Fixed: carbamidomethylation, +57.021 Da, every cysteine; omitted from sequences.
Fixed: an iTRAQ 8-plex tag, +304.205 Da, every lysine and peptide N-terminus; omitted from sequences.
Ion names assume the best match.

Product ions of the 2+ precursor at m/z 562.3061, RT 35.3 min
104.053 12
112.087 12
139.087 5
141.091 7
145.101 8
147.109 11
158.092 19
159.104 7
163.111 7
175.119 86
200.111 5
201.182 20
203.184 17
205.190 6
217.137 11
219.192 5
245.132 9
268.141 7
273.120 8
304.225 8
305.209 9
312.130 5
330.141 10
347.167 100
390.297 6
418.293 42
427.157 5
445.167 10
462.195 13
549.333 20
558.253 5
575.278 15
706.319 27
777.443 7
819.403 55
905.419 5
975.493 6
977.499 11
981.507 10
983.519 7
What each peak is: 175.119 -> y1 +R, 347.167 -> y3 +GD, 462.195 -> y4 +D, 575.278 -> y5 +L, 706.319 -> y6 +M, 418.293 -> b1 +L, 549.333 -> b2 +M, 777.443 -> b4 +LD, 158.092 -> y1-NH3, 273.120 -> y2-NH3, 330.141 -> y3-NH3, 445.167 -> y4-NH3, 558.253 -> y5-NH3, 217.137 -> internal-ML-CO, 245.132 -> internal-ML, 104.053 -> imm(M), 112.087 -> imm(R-NH3)
ID: LMLDGDR
Match confidence: 0.99
Molecular formula: C40[13C]7H82N13[15N]O15S; Calculated monoisotopic mass: 1122.6010 Da; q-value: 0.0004; Organism: Capra hircus; Observed mass: 1122.598 Da

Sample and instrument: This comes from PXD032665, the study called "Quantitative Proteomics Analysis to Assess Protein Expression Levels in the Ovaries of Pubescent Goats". The sample comes from Capra hircus. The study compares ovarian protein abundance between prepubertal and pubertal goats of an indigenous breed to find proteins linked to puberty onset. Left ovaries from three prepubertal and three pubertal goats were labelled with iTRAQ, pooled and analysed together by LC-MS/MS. Conditions of this sample: strain: Anhui white goat; material: ovary; itraq mix: prepubertal and pubertal ovaries. The protease used was trypsin. Instrument of acquisition: Q Exactive HF.